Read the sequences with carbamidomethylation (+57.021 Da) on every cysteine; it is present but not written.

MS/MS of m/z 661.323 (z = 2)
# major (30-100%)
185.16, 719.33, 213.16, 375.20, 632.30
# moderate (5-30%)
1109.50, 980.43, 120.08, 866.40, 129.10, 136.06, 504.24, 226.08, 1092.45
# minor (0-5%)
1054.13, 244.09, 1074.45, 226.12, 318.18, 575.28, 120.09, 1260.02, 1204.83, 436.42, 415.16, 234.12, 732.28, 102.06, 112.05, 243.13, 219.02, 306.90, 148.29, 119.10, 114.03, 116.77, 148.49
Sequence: VIENFSGAEGGNK (99%)
Modifications: none | Chemical formula: C56H88N16O21 | Theoretical neutral mass: 1320.6310 Da | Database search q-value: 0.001 | Precursor neutral mass: 1320.631 Da
Ion assignments: imm E 102.06 | imm F 120.08 | y1-H2O 129.10 | a2 185.16 | b2 213.16 | internal-EN-H2O 226.08 | internal-IE 243.13 | internal-EN 244.09 | y3 318.18 | y4 375.20 | y5 504.24 | y6 575.28 | y7 632.30 | y8 719.33 | y9 866.40 | y10 980.43 | y11-NH3 1092.45 | y11 1109.50

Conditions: Digested with trypsin.